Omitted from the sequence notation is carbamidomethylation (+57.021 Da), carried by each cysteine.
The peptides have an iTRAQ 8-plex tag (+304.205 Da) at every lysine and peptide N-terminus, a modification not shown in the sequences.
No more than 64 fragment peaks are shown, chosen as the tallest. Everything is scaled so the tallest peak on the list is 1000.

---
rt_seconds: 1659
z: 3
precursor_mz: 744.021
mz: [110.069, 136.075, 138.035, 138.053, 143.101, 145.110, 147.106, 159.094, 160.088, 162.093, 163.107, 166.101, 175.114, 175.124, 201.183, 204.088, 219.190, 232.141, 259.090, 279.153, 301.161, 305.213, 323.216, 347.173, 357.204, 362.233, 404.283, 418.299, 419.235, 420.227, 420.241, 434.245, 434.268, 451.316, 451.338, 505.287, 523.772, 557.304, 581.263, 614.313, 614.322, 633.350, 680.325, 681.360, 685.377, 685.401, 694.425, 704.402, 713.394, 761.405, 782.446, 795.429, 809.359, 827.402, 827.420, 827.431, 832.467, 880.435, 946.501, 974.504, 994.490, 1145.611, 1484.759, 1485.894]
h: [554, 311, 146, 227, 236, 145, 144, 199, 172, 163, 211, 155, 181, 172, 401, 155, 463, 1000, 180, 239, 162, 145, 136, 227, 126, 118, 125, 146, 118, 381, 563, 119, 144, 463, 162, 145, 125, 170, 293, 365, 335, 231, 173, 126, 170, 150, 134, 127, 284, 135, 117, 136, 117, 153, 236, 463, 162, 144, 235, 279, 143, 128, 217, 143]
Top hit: DHGVNFFDNAEVYAN(+0.98)GR
ID confidence: almost certain
Alternative assignments: none close
PTMs: deamidation on N15 | Calculated mass: 2229.0394 Da | Bond coverage: 10 of 16
Identified fragments:
* 110.069 = H immonium
* 136.075 = Y immonium
* 232.141 = y(2)
* 279.153 = b(2)(2+)
* 305.213 = cleaved tag
* 347.173 = y(3)
* 357.204 = b(4)(2+)
* 420.241 = b(1)
* 557.304 = b(2)
* 581.263 = y(5)
* 614.322 = b(3)
* 680.325 = y(6)
* 713.394 = b(4)
* 827.431 = b(5)
* 974.504 = b(6)

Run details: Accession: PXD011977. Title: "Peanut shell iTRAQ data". Derived from Arachis hypogaea. The sample: run type: fraction series; material: shell; extract: high-pH reversed-phase peptide fraction; itraq channels: mixed treatment conditions. enzyme=trypsin. Source instrument: TripleTOF 5600.